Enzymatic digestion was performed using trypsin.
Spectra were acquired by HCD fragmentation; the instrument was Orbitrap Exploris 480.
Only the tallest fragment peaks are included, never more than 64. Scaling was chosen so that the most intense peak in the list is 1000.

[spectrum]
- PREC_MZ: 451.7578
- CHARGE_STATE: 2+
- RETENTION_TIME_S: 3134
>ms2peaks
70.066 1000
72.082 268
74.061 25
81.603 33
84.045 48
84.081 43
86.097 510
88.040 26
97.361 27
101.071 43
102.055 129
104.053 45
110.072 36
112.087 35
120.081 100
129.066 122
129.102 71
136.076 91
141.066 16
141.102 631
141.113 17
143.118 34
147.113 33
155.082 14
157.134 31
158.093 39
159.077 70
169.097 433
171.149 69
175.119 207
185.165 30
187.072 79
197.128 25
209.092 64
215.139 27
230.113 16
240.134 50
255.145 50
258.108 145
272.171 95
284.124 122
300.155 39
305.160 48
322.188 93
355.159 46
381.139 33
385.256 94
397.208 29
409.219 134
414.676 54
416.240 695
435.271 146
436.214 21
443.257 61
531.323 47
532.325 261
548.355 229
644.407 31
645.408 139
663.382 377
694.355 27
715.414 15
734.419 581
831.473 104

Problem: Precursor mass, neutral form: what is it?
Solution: 901.501 Da [(m/z − 1.00728) × 2].

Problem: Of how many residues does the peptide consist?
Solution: Residues: 8.

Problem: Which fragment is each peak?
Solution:
175.119  y1 +R
322.188  y2 +F
435.271  y3 +I
548.355  y4 +I
663.382  y5 +D
734.419  y6 +A
831.473  y7 +P
416.240  y7^2
169.097  b2 +AP
240.134  b3 +A
355.159  b4 +D
158.093  y1-17
305.160  y2-17
531.323  y4-17
141.102  a2
159.077  AD-28 internal
187.072  AD internal
284.124  PAD internal
300.155  ADI internal
397.208  PADI internal
70.066  immonium P
86.097  immonium L/I
88.040  immonium D
112.087  immonium R-17
120.081  immonium F

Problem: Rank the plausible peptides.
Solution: {"APADIIFR": "very strong, 99%"}

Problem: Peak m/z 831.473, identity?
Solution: m/z 831.473 is assigned as y7, that is, the last 7 residues (PADIIFR), charge 1+.